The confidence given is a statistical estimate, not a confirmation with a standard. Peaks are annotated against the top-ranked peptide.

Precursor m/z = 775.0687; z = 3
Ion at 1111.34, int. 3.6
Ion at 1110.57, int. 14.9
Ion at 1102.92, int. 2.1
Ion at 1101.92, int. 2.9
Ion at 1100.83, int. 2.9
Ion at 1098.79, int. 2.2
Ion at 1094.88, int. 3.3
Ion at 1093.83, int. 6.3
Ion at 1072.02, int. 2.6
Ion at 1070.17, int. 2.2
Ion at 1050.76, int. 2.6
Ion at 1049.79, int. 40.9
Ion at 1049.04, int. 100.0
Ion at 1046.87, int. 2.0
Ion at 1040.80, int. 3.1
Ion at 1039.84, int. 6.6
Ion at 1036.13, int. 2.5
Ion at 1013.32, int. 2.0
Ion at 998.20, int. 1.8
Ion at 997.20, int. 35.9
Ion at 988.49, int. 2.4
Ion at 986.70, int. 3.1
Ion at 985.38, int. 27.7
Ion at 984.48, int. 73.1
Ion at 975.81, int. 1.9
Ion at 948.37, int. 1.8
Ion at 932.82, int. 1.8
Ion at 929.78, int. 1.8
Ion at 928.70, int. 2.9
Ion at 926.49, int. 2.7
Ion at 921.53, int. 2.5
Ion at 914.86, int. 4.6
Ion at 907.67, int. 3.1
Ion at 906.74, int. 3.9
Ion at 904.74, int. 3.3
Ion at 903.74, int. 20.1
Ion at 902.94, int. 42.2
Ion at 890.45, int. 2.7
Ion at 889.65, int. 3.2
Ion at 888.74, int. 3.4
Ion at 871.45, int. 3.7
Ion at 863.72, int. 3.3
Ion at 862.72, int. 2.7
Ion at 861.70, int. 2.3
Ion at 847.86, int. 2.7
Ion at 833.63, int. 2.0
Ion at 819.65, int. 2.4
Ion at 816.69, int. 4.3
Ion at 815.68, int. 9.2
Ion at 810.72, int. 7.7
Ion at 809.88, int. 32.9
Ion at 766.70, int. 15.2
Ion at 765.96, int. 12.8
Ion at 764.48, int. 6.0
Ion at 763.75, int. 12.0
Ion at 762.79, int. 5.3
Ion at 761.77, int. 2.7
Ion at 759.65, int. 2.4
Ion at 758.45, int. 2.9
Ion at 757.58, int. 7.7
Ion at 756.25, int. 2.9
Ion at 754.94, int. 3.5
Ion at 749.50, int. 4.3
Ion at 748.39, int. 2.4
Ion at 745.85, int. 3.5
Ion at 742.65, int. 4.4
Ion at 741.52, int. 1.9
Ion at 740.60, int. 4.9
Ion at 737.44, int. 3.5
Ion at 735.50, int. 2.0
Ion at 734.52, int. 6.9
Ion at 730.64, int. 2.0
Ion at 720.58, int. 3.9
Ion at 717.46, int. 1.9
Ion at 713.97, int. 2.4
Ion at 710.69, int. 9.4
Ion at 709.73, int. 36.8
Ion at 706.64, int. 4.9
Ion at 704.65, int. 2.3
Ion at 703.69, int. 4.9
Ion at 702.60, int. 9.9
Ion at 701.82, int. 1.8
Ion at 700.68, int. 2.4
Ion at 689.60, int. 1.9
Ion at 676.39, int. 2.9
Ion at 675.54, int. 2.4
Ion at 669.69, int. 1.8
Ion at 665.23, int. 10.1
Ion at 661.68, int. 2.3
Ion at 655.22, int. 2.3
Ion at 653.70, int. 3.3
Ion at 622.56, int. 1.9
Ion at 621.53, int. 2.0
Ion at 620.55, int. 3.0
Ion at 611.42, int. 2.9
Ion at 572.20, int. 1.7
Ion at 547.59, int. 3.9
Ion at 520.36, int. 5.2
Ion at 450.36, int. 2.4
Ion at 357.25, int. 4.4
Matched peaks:
709.73,y12^2
809.88,y14^2 +SL
902.94,y15^2 +W
984.48,y16^2 +Y
1049.04,y17^2 +E
357.25,b3 +NLE
520.36,b4 +Y
Putative IDs:
#1 NLEYWSLPVKPYGFWQAPK: confident
PTMs: none
Matched intensity: 38%
Bond coverage: 5 of 18
Precursor neutral mass: 2322.184 Da
Stretches of unproven order: N1-L2, S6-L7, P8-K19

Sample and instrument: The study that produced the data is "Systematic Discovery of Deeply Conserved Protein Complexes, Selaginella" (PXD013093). This one is from Selaginella moellendorffii. Conditions of this sample: run type: fraction series; material: green tissue; extract: native protein extract, size exclusion chromatography; fraction: SEC fraction 04. Digest: trypsin. Tandem mass spectra were obtained on Orbitrap Fusion Lumos. MS2 resolution: low (0.5 m/z tolerance).